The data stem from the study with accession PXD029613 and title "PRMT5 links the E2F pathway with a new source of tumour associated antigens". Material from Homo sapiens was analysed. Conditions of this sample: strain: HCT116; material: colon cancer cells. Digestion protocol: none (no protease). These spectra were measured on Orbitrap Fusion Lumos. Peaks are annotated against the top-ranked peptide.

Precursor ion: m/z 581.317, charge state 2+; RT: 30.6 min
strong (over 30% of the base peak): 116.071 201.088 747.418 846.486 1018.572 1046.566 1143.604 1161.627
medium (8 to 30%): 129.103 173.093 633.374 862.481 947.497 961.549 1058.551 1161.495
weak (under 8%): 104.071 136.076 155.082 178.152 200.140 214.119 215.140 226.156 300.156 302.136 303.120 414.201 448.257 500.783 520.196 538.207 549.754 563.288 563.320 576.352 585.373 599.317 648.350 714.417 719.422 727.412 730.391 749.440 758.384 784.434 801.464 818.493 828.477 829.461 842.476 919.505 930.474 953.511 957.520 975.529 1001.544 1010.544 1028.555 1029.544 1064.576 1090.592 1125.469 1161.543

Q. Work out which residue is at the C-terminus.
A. It is proline (P).

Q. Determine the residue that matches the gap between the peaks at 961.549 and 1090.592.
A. The residue matching the gap of 129.043 is glutamate (E), residue mass 129.043.

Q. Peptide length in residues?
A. Residues: 11.

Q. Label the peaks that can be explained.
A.
| m/z | ion |
|---|---|
| 116.071 | y1 |
| 136.076 | Imm-Y |
| 173.093 | a2 |
| 201.088 | b2 |
| 215.140 | y2 |
| 300.156 | b3 |
| 414.201 | b4 |
| 448.257 | internal KGYV |
| 563.320 | y5 |
| 599.317 | b6 |
| 727.412 | b7 |
| 784.434 | b8 |
| 862.481 | y8 |
| 919.505 | a9 |
| 930.474 | b9-NH3 |
| 947.497 | b9 |
| 961.549 | y9 |
| 1018.572 | a10 |
| 1028.555 | b10-H2O |
| 1029.544 | b10-NH3 |
| 1046.566 | b10 |
| 1090.592 | y10 |
| 1161.627 | p |

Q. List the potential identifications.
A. AEVNGKKGYVP - 99%

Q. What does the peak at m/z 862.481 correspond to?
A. m/z: 862.481 | Ion: y8 | Description: the last 8 residues (NGKKGYVP), charge 1+